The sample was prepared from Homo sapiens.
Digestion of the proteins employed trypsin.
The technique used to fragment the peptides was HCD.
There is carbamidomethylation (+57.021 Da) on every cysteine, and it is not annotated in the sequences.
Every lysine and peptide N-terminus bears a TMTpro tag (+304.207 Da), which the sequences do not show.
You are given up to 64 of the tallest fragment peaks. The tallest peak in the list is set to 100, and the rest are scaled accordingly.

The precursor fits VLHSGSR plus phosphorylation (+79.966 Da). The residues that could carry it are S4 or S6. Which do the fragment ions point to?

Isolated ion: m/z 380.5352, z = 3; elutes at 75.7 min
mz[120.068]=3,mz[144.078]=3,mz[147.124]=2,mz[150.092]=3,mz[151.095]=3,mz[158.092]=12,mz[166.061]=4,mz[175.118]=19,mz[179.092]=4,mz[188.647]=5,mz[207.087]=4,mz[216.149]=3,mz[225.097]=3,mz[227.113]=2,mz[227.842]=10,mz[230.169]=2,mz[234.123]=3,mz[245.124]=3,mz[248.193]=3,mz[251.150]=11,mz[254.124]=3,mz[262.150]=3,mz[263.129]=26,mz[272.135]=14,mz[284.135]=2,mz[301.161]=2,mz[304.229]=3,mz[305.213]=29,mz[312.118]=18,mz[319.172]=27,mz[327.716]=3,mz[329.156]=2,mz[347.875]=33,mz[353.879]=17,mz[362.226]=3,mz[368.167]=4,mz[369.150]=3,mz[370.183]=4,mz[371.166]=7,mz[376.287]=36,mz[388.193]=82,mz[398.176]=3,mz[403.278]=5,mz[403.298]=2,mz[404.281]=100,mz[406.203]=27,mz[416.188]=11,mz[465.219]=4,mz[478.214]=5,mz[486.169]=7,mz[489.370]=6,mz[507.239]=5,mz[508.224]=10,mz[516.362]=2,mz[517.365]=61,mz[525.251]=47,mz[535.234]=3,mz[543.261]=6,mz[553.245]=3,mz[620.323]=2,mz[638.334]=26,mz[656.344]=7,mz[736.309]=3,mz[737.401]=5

Localized to S4: VLHS(ph)GSR. A fit to y_2 at 262.150 and y_3 at 319.172 is obtained with S4 and not with S6.

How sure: very high, 99%
Ions assigned: y_1-NH3 158.09, y_1 175.12, y_2-NH3 245.12, int(LH) 251.15, y_2 262.15, y_5-H3PO4++ 263.13, y_3-H2O 301.16, whole tag 305.21, y_5++ 312.12, y_3 319.17, b_3++ 327.72, parent-H3PO4+++ 347.88, b_4-H3PO4++ 362.23, a_1 376.29, y_4-H3PO4 388.19, b_1 404.28, y_4 486.17, a_2 489.37, b_2 517.37, y_5-H3PO4 525.25, y_6-H3PO4 638.33, y_6 736.31